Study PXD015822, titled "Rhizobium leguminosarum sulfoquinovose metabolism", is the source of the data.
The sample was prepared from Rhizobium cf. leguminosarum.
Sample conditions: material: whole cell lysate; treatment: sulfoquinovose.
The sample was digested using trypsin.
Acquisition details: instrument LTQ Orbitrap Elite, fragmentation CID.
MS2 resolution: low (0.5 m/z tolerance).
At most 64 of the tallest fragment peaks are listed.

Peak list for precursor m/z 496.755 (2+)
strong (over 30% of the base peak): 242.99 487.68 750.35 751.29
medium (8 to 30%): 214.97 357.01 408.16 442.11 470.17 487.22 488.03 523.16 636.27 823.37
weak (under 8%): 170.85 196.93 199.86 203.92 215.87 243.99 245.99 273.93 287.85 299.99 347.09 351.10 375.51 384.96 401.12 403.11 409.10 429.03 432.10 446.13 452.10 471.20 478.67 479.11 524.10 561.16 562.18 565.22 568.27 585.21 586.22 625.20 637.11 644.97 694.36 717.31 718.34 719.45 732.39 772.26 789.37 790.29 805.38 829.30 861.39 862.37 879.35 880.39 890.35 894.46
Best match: LENIDGFGK (99%)
Formula: C44H69N11O15 | Calculated mass: 991.4975 Da | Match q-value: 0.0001
Explained peaks: 203.92 = y_2 | 351.10 = y_3 | 408.16 = y_4 | 523.16 = y_5 | 636.27 = y_6 | 750.35 = y_7 | 879.35 = y_8 | 242.99 = b_2 | 357.01 = b_3 | 470.17 = b_4 | 585.21 = b_5 | 862.37 = y_8-NH3 | 452.10 = b_4-H2O | 625.20 = b_6-NH3 | 772.26 = b_7-NH3 | 214.97 = a_2 | 442.11 = a_4 | 487.68 = precursor-H2O++ | 409.10 = y_4 13C | 471.20 = b_4 13C | 524.10 = y_5 13C | 586.22 = b_5 13C | 637.11 = y_6 13C | 751.29 = y_7 13C | 880.39 = y_8 13C